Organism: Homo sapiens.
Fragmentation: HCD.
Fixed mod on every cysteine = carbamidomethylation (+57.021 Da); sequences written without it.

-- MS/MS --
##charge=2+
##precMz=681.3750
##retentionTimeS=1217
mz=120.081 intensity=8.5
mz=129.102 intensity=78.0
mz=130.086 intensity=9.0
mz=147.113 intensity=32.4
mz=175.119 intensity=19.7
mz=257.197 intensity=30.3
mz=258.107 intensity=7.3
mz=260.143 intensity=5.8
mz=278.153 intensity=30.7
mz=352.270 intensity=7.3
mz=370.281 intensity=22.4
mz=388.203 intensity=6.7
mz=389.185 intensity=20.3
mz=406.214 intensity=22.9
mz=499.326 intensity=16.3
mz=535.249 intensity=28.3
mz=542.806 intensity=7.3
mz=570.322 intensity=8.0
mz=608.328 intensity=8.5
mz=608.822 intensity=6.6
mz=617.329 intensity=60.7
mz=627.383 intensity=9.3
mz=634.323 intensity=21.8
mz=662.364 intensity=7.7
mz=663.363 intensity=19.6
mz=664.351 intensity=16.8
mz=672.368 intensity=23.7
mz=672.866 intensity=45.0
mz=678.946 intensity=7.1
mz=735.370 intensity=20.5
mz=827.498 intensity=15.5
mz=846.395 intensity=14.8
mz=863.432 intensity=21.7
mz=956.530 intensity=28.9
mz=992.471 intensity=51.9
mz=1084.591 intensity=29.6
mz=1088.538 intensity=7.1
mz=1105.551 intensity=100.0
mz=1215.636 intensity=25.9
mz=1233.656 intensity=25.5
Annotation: y1-H2O+ (129.102); y1-NH3+ (130.086); y1+ (147.113); b2+ (257.197); internal EQ (258.107); y2-H2O+ (260.143); y2+ (278.153); b3-H2O+ (352.270); b3+ (370.281); y3-H2O+ (388.203); y3-NH3+ (389.185); y3+ (406.214); b4+ (499.326); y4+ (535.249); b9++ (542.806); b10++ (608.328); y10-NH3++ (608.822); y10++ (617.329); b5+ (627.383); y5+ (634.323); p-H2O++ (672.368); p-NH3++ (672.866); y6+ (735.370); b7+ (827.498); y7-NH3+ (846.395); y7+ (863.432); b8+ (956.530); y8+ (992.471); b9+ (1084.591); y9-NH3+ (1088.538); y9+ (1105.551); b10+ (1215.636); y10+ (1233.656)
Proposed peptide: KKLEQTVEQMK
Confidence: 0.99
Also possible: none
Molecular formula: C58H104N16O19S
Mass error: -2.2 ppm
Share of listed intensity explained: 91%
Bond coverage: 10 of 10
From protein: Calcium-binding and coiled-coil domain-containing protein 2 (CALCOCO2, Q13137)
Location: 280-290
Observed mass: 1360.735 Da
Order not fixed by the main ion series: none